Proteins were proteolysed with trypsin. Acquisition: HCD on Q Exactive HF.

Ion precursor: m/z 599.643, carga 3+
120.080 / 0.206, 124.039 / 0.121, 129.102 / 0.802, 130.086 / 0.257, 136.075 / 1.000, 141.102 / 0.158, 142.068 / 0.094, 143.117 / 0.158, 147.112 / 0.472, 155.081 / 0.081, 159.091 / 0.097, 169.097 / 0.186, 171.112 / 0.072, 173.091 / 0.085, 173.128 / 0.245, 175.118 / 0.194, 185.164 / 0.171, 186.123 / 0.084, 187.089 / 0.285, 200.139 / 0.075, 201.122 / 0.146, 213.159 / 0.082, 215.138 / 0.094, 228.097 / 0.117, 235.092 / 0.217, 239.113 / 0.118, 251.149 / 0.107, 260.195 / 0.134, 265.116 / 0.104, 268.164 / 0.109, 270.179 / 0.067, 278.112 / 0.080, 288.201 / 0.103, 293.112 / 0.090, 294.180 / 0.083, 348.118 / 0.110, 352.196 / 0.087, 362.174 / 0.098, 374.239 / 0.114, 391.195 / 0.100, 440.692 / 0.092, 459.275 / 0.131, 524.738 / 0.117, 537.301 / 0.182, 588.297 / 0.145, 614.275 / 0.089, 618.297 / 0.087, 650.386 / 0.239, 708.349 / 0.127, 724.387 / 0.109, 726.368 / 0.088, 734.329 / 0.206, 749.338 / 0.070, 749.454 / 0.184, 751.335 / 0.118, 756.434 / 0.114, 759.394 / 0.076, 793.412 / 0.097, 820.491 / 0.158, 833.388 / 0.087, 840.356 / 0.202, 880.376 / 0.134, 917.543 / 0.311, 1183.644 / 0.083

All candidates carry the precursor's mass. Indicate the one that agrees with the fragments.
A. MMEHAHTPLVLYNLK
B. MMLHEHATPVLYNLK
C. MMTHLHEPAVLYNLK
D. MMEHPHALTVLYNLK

Candidate C. Matches among the b and y ions: 7 for A, 7 for B, 15 for C and 7 for D.

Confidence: 99%
What each peak is:
m/z 129.10: y1-H2O
m/z 130.09: y1-NH3
m/z 136.08: immonium Y
m/z 141.10: PA-CO internal
m/z 143.12: AV-CO internal
m/z 147.11: y1
m/z 169.10: PA internal
m/z 171.11: AV internal
m/z 185.16: VL-CO internal
m/z 213.16: VL internal
m/z 235.09: a2
m/z 239.11: TH internal
m/z 251.15: HL internal
m/z 260.20: y2
m/z 268.16: PAV internal
m/z 278.11: YN internal
m/z 352.20: THL internal
m/z 374.24: y3
m/z 391.20: LYN internal
m/z 440.69: b7²⁺
m/z 459.28: y8²⁺
m/z 524.74: b9²⁺
m/z 537.30: y4
m/z 614.28: b5
m/z 650.39: y5
m/z 749.45: y6
m/z 751.34: b6
m/z 820.49: y7
m/z 880.38: b7
m/z 917.54: y8
m/z 1183.64: y10